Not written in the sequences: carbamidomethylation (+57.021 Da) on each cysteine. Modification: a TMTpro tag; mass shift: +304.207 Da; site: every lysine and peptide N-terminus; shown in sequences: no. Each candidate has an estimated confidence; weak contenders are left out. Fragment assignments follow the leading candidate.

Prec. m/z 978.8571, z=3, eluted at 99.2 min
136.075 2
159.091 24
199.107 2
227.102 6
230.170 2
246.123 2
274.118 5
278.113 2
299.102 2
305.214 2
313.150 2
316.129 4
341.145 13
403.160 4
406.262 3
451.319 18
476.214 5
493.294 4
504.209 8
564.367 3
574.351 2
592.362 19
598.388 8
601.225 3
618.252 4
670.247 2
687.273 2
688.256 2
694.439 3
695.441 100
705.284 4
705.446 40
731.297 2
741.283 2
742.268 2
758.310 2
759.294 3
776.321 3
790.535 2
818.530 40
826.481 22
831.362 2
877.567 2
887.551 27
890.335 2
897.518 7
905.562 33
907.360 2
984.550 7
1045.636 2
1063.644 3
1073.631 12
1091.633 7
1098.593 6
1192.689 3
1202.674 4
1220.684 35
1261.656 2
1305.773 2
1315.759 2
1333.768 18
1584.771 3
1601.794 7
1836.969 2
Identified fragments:
451.319	y1
598.388	y2
695.441	y3
826.481	y4
897.518	y5
984.550	y6
1098.593	y7
1261.656	y8
1601.794	y11
406.262	b1
493.294	b2
592.362	b3
705.446	b4
818.530	b5
905.562	b6
1091.633	b7
1220.684	b8
1333.768	b9
1836.969	b13
1584.771	y11-17
574.351	b3-18
887.551	b6-18
1073.631	b7-18
1202.674	b8-18
1315.759	b9-18
564.367	a3
790.535	a5
877.567	a6
1063.644	a7
1192.689	a8
1305.773	a9
199.107	int. PE-28
227.102	int. PE
246.123	int. SW-28
274.118	int. SW
278.113	int. NY
316.129	int. WE
341.145	int. PEN
403.160	int. SWE
504.209	int. PENY
618.252	int. PENYN
705.284	int. PENYNS
136.075	immonium Y
159.091	immonium W
305.214	whole tag
Best candidate: TSVLLSWEIPENYNSAMPFK
Confidence: 99%
Mods: only the fixed ones | Chemical formula: C123[13C]14H210N26[15N]4O38S | Theoretical neutral mass: 2933.5494 Da | Mass error: +0.0 ppm | Cleavages seen: 17 of 19 | Measured neutral mass: 2933.549 Da | Stretches of unproven order: P10-N12

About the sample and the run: In terms of species, the sample is from Rattus norvegicus. Conditions of this sample: material: hippocampus; time: aged (70 weeks old at start); tmt mix: ethanol gavage and water gavage rats; fraction: 13. Proteins were cut into peptides with trypsin. Mass spectrometer: Q Exactive HF.